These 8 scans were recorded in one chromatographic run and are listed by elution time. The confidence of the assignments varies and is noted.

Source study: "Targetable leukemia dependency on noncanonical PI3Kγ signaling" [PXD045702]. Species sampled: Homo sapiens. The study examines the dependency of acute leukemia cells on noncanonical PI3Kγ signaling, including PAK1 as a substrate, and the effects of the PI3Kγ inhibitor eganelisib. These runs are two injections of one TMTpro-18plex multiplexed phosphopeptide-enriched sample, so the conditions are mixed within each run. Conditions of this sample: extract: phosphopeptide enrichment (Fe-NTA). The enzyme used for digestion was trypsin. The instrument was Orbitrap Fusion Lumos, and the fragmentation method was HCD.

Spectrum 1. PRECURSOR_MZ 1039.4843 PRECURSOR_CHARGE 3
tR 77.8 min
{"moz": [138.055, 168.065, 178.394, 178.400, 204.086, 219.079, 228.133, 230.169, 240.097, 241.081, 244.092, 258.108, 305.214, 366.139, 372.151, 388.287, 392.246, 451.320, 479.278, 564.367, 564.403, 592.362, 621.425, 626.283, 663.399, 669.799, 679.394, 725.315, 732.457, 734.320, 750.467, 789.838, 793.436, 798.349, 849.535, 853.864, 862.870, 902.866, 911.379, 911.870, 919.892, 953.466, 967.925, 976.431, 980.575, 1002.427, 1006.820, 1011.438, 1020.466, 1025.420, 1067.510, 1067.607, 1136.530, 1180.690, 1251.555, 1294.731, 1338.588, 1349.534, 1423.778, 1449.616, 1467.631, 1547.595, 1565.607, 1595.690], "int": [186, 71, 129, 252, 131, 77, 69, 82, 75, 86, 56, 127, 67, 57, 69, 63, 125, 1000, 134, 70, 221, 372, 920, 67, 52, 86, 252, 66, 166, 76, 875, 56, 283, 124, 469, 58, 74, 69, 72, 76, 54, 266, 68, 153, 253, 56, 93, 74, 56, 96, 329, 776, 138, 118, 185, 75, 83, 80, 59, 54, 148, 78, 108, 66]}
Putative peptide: [TMTpro]-SSLSNC[Carbamidomethyl]NS[Phospho]DSEQENISMVEGLK[TMTpro]
P(correct): 0.99
Modifications: a TMTpro tag on the N-terminus, carbamidomethylation on C6, phosphorylation on S8 and a TMTpro tag on K22
Molecular formula: C111[13C]14H209N30[15N]4O51PS2
Bond coverage: 19 of 21
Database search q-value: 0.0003
Species: Homo sapiens
Peaks accounted for: {"219.079": "internal SM", "228.133": "internal NI", "240.097": "internal EQ-H2O", "244.092": "internal EN", "258.108": "internal EQ", "305.214": "whole tag", "372.151": "internal QEN", "392.246": "b1", "451.320": "y1", "479.278": "b2", "564.367": "a3", "564.403": "y2", "592.362": "b3", "621.425": "y3", "679.394": "b4", "732.457": "y4-H2O", "750.467": "y4", "793.436": "b5", "849.535": "y5", "953.466": "b6", "980.575": "y6", "1006.820": "prec-H3PO4^3", "1067.510": "b7", "1067.607": "y7", "1136.530": "b8-H3PO4", "1180.690": "y8", "1251.555": "b9-H3PO4", "1294.731": "y9", "1338.588": "b10-H3PO4", "1349.534": "b9", "1423.778": "y10", "1467.631": "b11-H3PO4", "1547.595": "b11-H2O", "1565.607": "b11", "1595.690": "b12-H3PO4"}

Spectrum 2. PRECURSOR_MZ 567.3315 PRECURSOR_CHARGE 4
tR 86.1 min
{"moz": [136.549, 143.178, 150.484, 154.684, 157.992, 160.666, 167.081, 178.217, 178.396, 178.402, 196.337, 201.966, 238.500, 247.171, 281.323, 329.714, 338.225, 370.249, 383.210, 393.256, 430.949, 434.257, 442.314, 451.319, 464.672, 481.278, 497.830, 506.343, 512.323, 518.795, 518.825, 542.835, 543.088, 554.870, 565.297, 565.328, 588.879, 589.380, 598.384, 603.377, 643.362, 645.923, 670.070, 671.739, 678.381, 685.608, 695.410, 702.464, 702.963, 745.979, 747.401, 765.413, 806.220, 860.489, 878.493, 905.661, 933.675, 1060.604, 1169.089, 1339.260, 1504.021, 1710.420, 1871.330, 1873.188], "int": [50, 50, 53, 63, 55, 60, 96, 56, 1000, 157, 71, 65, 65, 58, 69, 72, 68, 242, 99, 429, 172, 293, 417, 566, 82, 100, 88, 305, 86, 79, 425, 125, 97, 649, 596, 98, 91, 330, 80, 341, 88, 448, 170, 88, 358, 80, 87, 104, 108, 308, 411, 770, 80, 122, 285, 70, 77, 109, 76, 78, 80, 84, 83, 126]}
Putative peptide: [TMTpro]-EMISLLS[Phospho]PQK[TMTpro]K[TMTpro]
P(correct): 0.99
Modifications: a TMTpro tag on the N-terminus, phosphorylation on S7, a TMTpro tag on K10 and a TMTpro tag on K11
Molecular formula: C80[13C]21H176N17[15N]6O29PS
Bond coverage: 9 of 10
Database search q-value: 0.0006
Species: Homo sapiens
Peaks accounted for: {"370.249": "y4^3", "434.257": "b1", "442.314": "y2^2", "451.319": "y1", "497.830": "y3-NH3^2", "506.343": "y3^2", "542.835": "prec-H3PO4^4", "543.088": "prec-H3PO4^4 13C", "554.870": "y4^2", "565.297": "b2", "589.380": "y5-H3PO4^2", "645.923": "y6-H3PO4^2", "678.381": "b3", "702.464": "y7-H3PO4^2", "702.963": "y7-H3PO4^2 13C", "745.979": "y8-H3PO4^2", "747.401": "b4-H2O", "765.413": "b4", "860.489": "b5-H2O", "878.493": "b5", "1060.604": "b7-H3PO4"}

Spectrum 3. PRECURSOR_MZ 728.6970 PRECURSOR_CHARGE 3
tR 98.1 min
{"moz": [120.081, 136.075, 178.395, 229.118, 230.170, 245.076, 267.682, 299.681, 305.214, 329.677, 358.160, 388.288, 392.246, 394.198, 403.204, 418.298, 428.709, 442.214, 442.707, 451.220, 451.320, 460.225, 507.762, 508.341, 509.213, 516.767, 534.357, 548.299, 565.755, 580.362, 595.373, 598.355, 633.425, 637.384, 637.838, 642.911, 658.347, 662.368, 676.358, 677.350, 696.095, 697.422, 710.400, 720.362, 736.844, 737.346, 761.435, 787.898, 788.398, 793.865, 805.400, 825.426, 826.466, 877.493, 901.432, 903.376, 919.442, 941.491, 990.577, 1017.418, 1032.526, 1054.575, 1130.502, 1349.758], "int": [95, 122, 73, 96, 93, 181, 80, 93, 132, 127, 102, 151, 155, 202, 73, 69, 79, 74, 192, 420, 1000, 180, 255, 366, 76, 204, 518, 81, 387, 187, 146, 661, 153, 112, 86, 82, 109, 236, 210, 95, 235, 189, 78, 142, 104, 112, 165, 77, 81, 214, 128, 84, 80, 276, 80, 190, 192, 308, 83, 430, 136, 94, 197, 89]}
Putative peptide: [TMTpro]-SSS[Phospho]QENLLDEVM[Oxidation]K[TMTpro]
P(correct): 0.60
Next best: [TMTpro]-SS[Phospho]SQENLLDEVM[Oxidation]K[TMTpro] [0.40]
Same sequence; the site is what is uncertain.
Species: Homo sapiens
Peaks accounted for (top candidate): {"267.682": "y2-CH4SO^2", "299.681": "y2^2", "305.214": "whole tag", "358.160": "internal LDE", "392.246": "b1", "451.320": "y1", "534.357": "y2-CH4SO", "548.299": "b3-H3PO4", "598.355": "y2", "633.425": "y3-CH4SO", "676.358": "b4-H3PO4", "697.422": "y3", "805.400": "b5-H3PO4", "826.466": "y4", "877.493": "y5-CH4SO", "903.376": "b5", "919.442": "b6-H3PO4", "941.491": "y5", "990.577": "y6-CH4SO", "1017.418": "b6", "1032.526": "b7-H3PO4", "1054.575": "y6", "1130.502": "b7"}

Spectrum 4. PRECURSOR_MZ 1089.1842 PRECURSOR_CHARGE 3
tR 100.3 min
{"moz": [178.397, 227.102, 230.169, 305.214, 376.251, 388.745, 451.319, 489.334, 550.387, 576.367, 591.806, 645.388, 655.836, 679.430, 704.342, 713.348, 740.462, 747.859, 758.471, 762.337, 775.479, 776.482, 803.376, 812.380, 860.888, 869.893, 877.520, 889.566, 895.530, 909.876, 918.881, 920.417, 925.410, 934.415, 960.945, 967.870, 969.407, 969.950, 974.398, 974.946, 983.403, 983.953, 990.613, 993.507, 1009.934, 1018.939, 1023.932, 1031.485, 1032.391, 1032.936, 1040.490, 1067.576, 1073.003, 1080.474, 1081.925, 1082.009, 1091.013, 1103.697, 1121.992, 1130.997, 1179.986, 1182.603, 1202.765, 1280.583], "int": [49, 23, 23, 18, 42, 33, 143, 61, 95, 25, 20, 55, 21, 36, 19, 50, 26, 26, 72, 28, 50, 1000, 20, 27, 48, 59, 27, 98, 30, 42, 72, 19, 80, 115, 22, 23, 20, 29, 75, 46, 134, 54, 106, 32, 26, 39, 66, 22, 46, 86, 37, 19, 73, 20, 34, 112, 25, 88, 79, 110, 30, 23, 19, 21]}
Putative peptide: [TMTpro]-ALSS[Phospho]LHGDDQDS[Phospho]EDEVLTIPEVK[TMTpro]
P(correct): 0.95
Modifications: a TMTpro tag on the N-terminus, phosphorylation on S4, phosphorylation on S12 and a TMTpro tag on K23
Molecular formula: C121[13C]14H221N29[15N]4O55P2
Bond coverage: 15 of 22
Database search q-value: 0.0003
Species: Homo sapiens
Peaks accounted for: {"227.102": "internal PE", "305.214": "whole tag", "376.251": "b1", "388.745": "y4^2", "451.319": "y1", "489.334": "b2", "550.387": "y2", "576.367": "b3", "591.806": "b9-H3PO4^2", "645.388": "b4-H3PO4", "655.836": "b10-H3PO4^2", "679.430": "y3", "713.348": "b11-H3PO4^2", "758.471": "b5-H3PO4", "762.337": "b11^2", "776.482": "y4", "889.566": "y5", "895.530": "b6-H3PO4", "918.881": "b14-H3PO4^2", "967.870": "b14^2", "983.403": "b15-H3PO4^2", "990.613": "y6", "993.507": "b6", "1032.391": "b15^2", "1032.936": "b16-H3PO4^2", "1067.576": "b8-H3PO4", "1081.925": "b16^2", "1103.697": "y7", "1179.986": "b18-H2O^2", "1182.603": "b9-H3PO4", "1202.765": "y8", "1280.583": "b9"}

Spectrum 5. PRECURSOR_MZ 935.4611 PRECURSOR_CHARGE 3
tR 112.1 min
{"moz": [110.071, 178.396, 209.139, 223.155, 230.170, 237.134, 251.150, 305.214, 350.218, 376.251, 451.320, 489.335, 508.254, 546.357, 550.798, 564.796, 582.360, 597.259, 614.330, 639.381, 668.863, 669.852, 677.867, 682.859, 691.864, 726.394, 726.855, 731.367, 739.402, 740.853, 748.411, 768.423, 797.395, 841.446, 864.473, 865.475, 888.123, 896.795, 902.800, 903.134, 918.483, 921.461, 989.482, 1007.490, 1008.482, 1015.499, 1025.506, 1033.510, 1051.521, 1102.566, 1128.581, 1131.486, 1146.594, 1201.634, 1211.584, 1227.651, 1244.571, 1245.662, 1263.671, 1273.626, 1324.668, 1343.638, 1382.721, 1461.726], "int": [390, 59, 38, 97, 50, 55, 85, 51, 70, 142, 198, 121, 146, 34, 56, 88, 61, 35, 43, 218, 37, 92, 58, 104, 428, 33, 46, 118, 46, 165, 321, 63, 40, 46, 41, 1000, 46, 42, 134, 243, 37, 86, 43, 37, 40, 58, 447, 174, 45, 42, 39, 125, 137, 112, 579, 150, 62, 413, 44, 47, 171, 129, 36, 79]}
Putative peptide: [TMTpro]-AIGSDTS[Phospho]DIVHIWC[Carbamidomethyl]PEGMK[TMTpro]
P(correct): 0.50
Next best: [TMTpro]-AIGSDT[Phospho]SDIVHIWC[Carbamidomethyl]PEGMK[TMTpro] [0.35]; [TMTpro]-AIGS[Phospho]DTSDIVHIWC[Carbamidomethyl]PEGMK[TMTpro] [0.15]
Same sequence; the site is what is uncertain.
Species: Homo sapiens
Peaks accounted for (top candidate): {"110.071": "imm. H", "209.139": "internal VH-CO", "223.155": "internal HI-CO", "237.134": "internal VH", "251.150": "internal HI", "305.214": "whole tag", "350.218": "internal IVH", "376.251": "b1", "451.320": "y1", "489.335": "b2", "546.357": "b3", "582.360": "y2", "597.259": "internal HIWC[Carbamidomethyl]", "639.381": "y3", "691.864": "b11-H3PO4^2", "731.367": "y9^2", "740.853": "b11^2", "748.411": "b5", "768.423": "y4", "797.395": "b12^2", "841.446": "b13-H3PO4^2", "865.475": "y5", "902.800": "prec-H3PO4^3", "903.134": "prec-H3PO4^3 13C", "918.483": "b7-H3PO4", "921.461": "b14-H3PO4^2", "1007.490": "y6-H2O", "1008.482": "y6-NH3", "1025.506": "y6", "1033.510": "b8-H3PO4", "1131.486": "b8", "1146.594": "b9-H3PO4", "1211.584": "y7", "1244.571": "b9", "1245.662": "b10-H3PO4", "1324.668": "y8", "1343.638": "b10", "1382.721": "b11-H3PO4", "1461.726": "y9"}

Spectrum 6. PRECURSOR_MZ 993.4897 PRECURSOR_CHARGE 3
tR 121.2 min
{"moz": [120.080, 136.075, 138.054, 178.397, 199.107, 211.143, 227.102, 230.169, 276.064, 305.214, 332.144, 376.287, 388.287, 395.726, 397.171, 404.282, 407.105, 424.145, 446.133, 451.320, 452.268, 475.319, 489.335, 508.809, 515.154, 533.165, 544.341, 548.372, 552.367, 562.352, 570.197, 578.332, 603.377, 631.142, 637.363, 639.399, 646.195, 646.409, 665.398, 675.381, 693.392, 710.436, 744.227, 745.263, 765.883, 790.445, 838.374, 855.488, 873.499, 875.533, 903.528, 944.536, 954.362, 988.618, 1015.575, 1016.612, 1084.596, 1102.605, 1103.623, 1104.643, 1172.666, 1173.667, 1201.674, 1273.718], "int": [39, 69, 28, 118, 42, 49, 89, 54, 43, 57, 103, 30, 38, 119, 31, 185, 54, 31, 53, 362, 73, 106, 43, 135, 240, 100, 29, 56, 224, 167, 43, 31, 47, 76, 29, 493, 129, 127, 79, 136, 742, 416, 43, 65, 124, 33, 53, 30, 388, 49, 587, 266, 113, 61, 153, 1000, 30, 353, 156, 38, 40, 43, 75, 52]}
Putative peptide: [TMTpro]-VASMPLISS[Phospho]TC[Carbamidomethyl]DMVSAAYASTK[TMTpro]
P(correct): 0.65
Next best: [TMTpro]-VASMPLIS[Phospho]STC[Carbamidomethyl]DMVSAAYASTK[TMTpro] [0.20]; [TMTpro]-VASMPLISST[Phospho]C[Carbamidomethyl]DMVSAAYASTK[TMTpro] [0.10]
Same sequence; the site is what is uncertain.
Species: Homo sapiens
Peaks accounted for (top candidate): {"136.075": "imm. Y", "211.143": "internal PL", "276.064": "internal C[Carbamidomethyl]D", "305.214": "whole tag", "376.287": "a1", "404.282": "b1", "407.105": "internal C[Carbamidomethyl]DM", "451.320": "y1", "475.319": "b2", "544.341": "b3-H2O", "552.367": "y2", "562.352": "b3", "639.399": "y3", "665.398": "a4", "675.381": "b4-H2O", "693.392": "b4", "710.436": "y4", "790.445": "b5", "855.488": "y5-H2O", "873.499": "y5", "875.533": "a6", "903.528": "b6", "944.536": "y6", "988.618": "a7", "1015.575": "y7", "1016.612": "b7", "1084.596": "y8-H2O", "1102.605": "y8", "1172.666": "b9-H3PO4", "1173.667": "b9-H3PO4 13C", "1201.674": "y9", "1273.718": "b10-H3PO4"}

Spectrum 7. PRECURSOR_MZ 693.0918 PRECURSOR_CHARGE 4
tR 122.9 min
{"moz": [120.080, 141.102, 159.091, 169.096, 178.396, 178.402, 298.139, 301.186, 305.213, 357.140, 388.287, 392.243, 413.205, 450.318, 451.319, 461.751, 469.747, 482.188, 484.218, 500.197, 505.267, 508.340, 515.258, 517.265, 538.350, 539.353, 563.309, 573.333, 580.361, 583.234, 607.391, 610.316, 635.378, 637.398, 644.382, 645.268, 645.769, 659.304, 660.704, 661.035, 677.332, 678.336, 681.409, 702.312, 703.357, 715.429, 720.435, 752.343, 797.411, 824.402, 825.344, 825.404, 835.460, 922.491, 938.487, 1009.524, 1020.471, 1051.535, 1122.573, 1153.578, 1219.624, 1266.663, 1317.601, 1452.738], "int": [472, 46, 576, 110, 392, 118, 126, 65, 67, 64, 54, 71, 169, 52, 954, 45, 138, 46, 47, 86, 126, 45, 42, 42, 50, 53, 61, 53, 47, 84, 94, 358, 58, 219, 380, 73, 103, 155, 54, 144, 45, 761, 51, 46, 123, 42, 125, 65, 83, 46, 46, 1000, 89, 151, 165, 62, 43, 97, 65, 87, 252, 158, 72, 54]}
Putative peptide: [TMTpro]-SNGDFLASGLWPAESDT[Phospho]WK[TMTpro]
P(correct): 0.95
Modifications: a TMTpro tag on the N-terminus, phosphorylation on T17 and a TMTpro tag on K19
Molecular formula: C110[13C]14H184N25[15N]4O40P
Bond coverage: 12 of 18
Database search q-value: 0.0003
Species: Homo sapiens
Peaks accounted for: {"120.080": "imm. F", "141.102": "internal PA-CO", "159.091": "imm. W", "169.096": "internal PA", "298.139": "internal PAE", "305.213": "whole tag", "392.243": "b1", "451.319": "y1", "461.751": "y5-H3PO4^2", "484.218": "internal WPAE", "500.197": "internal PAESD", "563.309": "b3", "610.316": "y8-H3PO4^2", "637.398": "y2", "659.304": "y8^2", "678.336": "b4", "703.357": "y9-H3PO4^2", "720.435": "y3-H3PO4", "752.343": "y9^2", "797.411": "a5", "825.404": "b5", "835.460": "y4-H3PO4", "922.491": "y5-H3PO4", "938.487": "b6", "1009.524": "b7", "1020.471": "y5", "1051.535": "y6-H3PO4", "1122.573": "y7-H3PO4", "1153.578": "b9", "1219.624": "y8-H3PO4", "1266.663": "b10", "1317.601": "y8", "1452.738": "b11"}

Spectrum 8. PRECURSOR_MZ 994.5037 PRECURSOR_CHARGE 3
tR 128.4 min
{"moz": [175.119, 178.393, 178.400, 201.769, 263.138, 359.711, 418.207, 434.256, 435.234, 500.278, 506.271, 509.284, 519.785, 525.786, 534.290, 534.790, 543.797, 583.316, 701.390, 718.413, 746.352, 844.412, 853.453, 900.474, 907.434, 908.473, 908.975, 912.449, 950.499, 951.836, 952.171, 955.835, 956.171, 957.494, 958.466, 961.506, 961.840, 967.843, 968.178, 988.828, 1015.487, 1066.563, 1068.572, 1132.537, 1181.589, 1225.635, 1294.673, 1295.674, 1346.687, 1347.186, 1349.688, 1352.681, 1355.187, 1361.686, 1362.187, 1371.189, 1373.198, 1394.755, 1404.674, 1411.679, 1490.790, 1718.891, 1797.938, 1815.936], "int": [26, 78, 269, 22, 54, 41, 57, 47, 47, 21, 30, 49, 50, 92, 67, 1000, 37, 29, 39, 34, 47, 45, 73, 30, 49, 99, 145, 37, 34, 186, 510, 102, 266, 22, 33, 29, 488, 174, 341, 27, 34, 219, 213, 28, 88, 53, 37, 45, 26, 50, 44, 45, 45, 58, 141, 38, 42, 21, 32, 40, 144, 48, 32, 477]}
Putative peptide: [TMTpro]-EGARPPSS[Phospho]PPMPVIDNVFSLAPYR
P(correct): 0.98
Modifications: a TMTpro tag on the N-terminus and phosphorylation on S8
Molecular formula: C125[13C]7H207N32[15N]2O40PS
Bond coverage: 14 of 23
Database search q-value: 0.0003
Species: Homo sapiens
Peaks accounted for: {"175.119": "y1", "359.711": "b4^2", "418.207": "y3-NH3", "434.256": "b1", "435.234": "y3", "500.278": "b7^2", "506.271": "y4", "534.790": "b8-H3PO4^2", "583.316": "b9-H3PO4^2", "701.390": "b4-NH3", "718.413": "b4", "746.352": "b11^2", "844.412": "b13^2", "853.453": "y7", "908.473": "y16^2", "908.975": "y16^2 13C", "958.466": "b15^2", "961.840": "prec-H3PO4^3", "988.828": "prec-NH3^3", "1015.487": "b16^2", "1066.563": "y9", "1068.572": "b8-H3PO4", "1132.537": "y20^2", "1181.589": "y10", "1225.635": "y23-H3PO4^2", "1294.673": "y11", "1295.674": "y11 13C", "1355.187": "b23-H3PO4^2", "1490.790": "y13", "1718.891": "y15", "1797.938": "y16-H2O", "1815.936": "y16"}